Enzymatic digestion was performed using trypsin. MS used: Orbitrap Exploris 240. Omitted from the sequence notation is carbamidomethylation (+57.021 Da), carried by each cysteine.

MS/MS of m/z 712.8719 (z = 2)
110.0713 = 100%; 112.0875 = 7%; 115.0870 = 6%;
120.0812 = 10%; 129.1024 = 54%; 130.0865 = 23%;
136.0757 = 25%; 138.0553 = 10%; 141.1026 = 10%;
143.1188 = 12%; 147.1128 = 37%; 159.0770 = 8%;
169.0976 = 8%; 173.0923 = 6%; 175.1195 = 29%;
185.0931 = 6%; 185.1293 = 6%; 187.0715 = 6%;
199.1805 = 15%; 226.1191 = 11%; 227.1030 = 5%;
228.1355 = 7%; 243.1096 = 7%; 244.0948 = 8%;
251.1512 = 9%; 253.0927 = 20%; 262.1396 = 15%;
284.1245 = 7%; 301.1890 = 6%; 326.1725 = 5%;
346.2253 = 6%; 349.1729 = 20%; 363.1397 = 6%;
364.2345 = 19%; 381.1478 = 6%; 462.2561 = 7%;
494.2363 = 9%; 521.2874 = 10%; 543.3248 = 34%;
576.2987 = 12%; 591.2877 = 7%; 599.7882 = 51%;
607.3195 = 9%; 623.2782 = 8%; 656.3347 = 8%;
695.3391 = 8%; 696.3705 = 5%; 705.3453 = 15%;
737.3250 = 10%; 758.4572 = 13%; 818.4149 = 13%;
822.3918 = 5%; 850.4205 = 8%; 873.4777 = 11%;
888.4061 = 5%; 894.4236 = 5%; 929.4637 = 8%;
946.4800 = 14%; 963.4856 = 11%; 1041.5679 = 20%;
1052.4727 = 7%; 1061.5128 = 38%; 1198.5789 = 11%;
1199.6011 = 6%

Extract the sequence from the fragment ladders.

For precursor m/z 712.8719 and charge 2+: neutral mass 1423.729 Da.

Here is the y series, read from the C-terminus and starting from water plus a proton (19.018):
y1 147.1128: +128.0950 = K
y2 262.1396: +115.0268 = D
y3 349.1729: +87.0333 = S
y4 462.2561: +113.0832 = L/I
y5 576.2987: +114.0426 = N
y6 705.3453: +129.0466 = E
y8 946.4800: +241.1347 = possibly L/I + Q (order not shown)
y9 1061.5128: +115.0328 = D
y10 1198.5789: +137.0661 = H
Subtract the last y ion from the whole peptide (MH+): 226.16 = a gap consistent with L/I + L/I

b fragments, read from the N-terminus, starting with one proton (1.007):
b? 364.2345: +363.2272 = a stretch that the mass alone does not identify
b? 607.3195: +243.0850 = possibly D + Q, or E + N, or G + W (order not shown)
b? 963.4856: +356.1661 = a stretch that the mass alone does not identify

From b 607.3195, y 946.4800 and the neutral mass: 128.06 = Q
From b 607.3195, y 705.3453 and the neutral mass: 113.08 = L/I

Sequence with mass gaps: <gap 226.16>HDQLENLSDK. L stands for leucine or isoleucine, which have the same mass.

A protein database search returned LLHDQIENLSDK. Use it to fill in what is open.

226.16 = LL (calculated 226.168)
Peptide mass: 1423.731 Da (calculated).

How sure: 99%
Labelled peaks: {"immonium H": 110.0713, "y1-H2O": 129.1024, "y1-NH3": 130.0865, "y1": 147.1128, "a2": 199.1805, "int(NL)": 228.1355, "int(DQ)": 244.0948, "int(LH)": 251.1512, "int(HD)": 253.0927, "y2": 262.1396, "b3-H2O": 346.2253, "y3": 349.1729, "b3": 364.2345, "y4": 462.2561, "int(LHDQ)": 494.2363, "y5": 576.2987, "y10++": 599.7882, "b5": 607.3195, "y11++": 656.3347, "y6": 705.3453, "y8-NH3": 929.4637, "y8": 946.4800, "b8": 963.4856, "y9": 1061.5128, "y10": 1198.5789}